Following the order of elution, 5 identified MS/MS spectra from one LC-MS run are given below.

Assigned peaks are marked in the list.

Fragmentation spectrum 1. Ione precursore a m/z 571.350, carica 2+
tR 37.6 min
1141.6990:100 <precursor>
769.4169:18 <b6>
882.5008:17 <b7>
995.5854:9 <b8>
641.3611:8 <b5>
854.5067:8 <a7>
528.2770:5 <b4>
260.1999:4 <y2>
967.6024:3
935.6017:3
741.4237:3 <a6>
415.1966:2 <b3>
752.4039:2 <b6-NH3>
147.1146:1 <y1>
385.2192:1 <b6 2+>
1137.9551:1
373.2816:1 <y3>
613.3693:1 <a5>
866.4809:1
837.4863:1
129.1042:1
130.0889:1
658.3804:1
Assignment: REEILQILK, near certain
Chemical formula: C51H92N14O15
Precursor neutral mass: 1140.685 Da

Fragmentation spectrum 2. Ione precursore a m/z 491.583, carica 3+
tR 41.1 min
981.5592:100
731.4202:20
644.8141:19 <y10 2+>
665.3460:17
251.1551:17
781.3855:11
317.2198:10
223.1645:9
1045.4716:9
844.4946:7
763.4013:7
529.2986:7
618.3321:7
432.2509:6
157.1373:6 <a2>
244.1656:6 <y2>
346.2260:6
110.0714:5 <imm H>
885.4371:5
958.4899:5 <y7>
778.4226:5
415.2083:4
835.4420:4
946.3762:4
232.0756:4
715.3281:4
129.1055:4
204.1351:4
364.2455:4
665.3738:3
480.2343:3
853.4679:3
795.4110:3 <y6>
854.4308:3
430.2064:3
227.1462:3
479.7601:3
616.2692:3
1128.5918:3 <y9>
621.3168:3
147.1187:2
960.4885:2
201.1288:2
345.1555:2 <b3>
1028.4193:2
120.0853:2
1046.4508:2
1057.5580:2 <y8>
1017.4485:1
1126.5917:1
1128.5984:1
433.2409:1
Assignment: ALC[Carbamidomethyl]AVYEHWVPK, very likely
Chemical formula: C69H101N17O17S
Precursor neutral mass: 1471.727 Da

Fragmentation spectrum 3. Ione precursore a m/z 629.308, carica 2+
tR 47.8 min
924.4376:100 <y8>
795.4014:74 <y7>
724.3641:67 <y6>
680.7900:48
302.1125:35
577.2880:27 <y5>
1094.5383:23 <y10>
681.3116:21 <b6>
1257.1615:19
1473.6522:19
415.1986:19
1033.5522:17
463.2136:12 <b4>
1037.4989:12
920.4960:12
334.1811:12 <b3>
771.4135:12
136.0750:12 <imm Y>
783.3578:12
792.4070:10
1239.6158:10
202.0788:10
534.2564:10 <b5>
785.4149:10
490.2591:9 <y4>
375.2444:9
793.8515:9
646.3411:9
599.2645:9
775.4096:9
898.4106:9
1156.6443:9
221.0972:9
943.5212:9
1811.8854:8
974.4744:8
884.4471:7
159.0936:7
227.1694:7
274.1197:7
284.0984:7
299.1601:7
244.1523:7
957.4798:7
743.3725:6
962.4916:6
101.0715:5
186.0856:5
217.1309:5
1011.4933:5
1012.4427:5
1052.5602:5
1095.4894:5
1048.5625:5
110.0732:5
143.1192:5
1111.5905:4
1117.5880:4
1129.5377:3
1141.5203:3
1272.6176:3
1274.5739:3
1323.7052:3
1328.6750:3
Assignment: YGIEAFSDSLR, near certain
Chemical formula: C56H84N14O19
Precursor neutral mass: 1256.601 Da

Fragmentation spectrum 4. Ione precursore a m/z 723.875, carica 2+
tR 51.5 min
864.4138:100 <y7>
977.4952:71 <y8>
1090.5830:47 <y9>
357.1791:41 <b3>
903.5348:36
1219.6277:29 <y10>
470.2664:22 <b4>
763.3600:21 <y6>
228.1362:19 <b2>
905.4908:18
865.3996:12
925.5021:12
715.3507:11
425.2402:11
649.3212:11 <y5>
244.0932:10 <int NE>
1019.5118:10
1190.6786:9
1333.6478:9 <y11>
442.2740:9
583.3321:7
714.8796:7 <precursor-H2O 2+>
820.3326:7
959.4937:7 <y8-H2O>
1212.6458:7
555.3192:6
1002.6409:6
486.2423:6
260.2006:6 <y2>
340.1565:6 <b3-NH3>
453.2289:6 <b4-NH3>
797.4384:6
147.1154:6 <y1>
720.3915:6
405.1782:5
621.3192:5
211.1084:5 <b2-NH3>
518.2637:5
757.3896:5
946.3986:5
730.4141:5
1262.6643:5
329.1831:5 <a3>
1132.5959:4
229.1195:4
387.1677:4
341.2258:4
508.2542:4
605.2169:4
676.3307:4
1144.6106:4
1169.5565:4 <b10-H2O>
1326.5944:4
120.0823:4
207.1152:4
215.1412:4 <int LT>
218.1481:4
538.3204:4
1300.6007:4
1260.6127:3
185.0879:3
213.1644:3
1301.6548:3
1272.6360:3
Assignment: LNELLTNMEELK, near certain
Chemical formula: C62H107N15O22S
Precursor neutral mass: 1445.735 Da

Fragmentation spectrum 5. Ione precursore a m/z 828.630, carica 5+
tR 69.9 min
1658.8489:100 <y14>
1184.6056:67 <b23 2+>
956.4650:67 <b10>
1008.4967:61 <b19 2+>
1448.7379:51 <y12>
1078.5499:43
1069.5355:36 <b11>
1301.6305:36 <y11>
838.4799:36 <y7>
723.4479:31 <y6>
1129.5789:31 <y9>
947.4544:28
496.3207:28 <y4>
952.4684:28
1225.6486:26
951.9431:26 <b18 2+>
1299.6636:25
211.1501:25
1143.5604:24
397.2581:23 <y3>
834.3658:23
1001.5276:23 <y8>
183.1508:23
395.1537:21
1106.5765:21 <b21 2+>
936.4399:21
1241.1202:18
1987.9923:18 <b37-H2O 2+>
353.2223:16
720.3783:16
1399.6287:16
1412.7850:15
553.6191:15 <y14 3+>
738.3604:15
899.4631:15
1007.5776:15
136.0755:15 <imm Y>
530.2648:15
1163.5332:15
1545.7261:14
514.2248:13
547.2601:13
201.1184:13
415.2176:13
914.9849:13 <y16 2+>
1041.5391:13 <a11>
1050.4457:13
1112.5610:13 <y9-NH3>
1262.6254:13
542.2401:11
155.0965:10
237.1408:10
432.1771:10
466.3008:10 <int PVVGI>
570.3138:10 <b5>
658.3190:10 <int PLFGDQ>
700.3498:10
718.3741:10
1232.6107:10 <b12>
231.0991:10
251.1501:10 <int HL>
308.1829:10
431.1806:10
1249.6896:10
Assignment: AFITHGGTNGIYEAIYHGIPVVGIPLFGDQYDNIVHLK, very likely
Chemical formula: C194H288N48O53
Precursor neutral mass: 4138.114 Da

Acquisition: The protease here was trypsin.